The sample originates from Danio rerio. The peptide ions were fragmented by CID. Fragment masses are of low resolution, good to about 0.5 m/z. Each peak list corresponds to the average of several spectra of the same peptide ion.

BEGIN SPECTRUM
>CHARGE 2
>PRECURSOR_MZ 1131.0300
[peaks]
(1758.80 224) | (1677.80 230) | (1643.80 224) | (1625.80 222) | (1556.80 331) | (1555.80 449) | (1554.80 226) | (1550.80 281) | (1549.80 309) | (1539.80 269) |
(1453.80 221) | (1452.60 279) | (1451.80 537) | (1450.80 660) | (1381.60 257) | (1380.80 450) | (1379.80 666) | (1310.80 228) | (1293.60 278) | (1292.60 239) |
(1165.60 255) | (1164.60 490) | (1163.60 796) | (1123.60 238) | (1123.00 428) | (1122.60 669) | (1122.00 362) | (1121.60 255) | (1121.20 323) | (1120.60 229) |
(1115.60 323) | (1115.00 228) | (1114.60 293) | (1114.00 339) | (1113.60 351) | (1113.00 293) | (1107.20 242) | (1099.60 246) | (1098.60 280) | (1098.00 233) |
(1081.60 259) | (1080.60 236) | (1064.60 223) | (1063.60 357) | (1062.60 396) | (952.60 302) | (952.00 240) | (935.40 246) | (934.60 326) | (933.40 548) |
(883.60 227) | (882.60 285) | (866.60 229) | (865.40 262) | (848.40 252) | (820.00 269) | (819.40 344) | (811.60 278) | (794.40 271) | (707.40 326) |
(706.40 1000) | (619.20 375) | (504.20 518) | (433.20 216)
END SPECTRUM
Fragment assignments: {"y3": 433.20, "y4": 504.20, "y5": 619.20, "y6": 706.40, "y6 iso1": 707.40, "b7-NH3": 794.40, "b7": 811.60, "y7": 819.40, "b8-NH3": 865.40, "b8": 882.60, "y8": 933.40, "y8 iso1": 934.60, "b9-NH3": 952.60, "y9": 1062.60, "b10-H2O": 1080.60, "b10-NH3": 1081.60, "b10": 1098.60, "b10 iso1": 1099.60, "precursor-H2O++": 1122.00, "precursor-NH3++": 1123.00, "y10": 1163.60, "y10 iso1": 1164.60, "y11": 1292.60, "b12-H2O": 1310.80, "y12": 1379.80, "y12 iso1": 1380.80, "y13": 1450.80, "y13 iso1": 1451.80, "y14": 1549.80, "y14 iso1": 1550.80, "b14": 1555.80, "b14 iso1": 1556.80, "b15-NH3": 1625.80, "y15": 1677.80}
First choice: NDLQLQVASETENLSDAEER (0.99)
PTMs: none | Elemental formula: C91H149N27O40 | Backbone bonds with an ion: 13 of 19 | Order taken from the database: N1-L5, E18-R20